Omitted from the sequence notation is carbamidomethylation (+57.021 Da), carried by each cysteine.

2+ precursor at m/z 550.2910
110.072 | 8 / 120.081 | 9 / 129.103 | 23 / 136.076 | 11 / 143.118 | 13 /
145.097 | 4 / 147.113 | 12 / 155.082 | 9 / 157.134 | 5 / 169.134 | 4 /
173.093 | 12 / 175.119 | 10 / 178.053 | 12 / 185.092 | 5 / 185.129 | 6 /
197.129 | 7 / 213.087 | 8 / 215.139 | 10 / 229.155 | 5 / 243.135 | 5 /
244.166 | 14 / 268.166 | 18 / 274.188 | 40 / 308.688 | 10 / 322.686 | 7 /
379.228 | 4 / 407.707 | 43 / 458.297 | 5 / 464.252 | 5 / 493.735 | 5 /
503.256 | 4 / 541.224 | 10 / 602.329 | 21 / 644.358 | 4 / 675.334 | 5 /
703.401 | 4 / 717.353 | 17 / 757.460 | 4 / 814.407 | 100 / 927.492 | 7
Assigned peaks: 175.119: y1 +R, 274.188: y2 +V, 503.256: y4 +ND, 602.329: y5 +V, 717.353: y6 +D, 814.407: y7 +P, 407.707: y7^2, 927.492: y8 +L, 464.252: y8^2, 173.093: b2 +AT, 155.082: b2-18, 268.166: b3-18, 145.097: a2, 185.092: PD-28 internal, 197.129: TL-18 internal, 213.087: PD internal, 215.139: TL internal, 541.224: PDVND internal
Top candidate: ATLPDVNDVR
Match confidence: very strong
Modifications: none
Monoisotopic mass: 1098.5669 Da
Error: +0.5 ppm
Matched intensity: 65%
Backbone bonds with an ion: 7 of 9
Protein's organism: Danio rerio
Cleavage: one end was not made by the enzyme

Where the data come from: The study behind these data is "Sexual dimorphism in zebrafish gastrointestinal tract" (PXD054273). The sample comes from Danio rerio. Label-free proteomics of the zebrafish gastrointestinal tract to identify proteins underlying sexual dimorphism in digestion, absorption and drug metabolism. Digestion of the proteins employed trypsin. Precursors were fragmented using HCD; instrument: Q Exactive HF.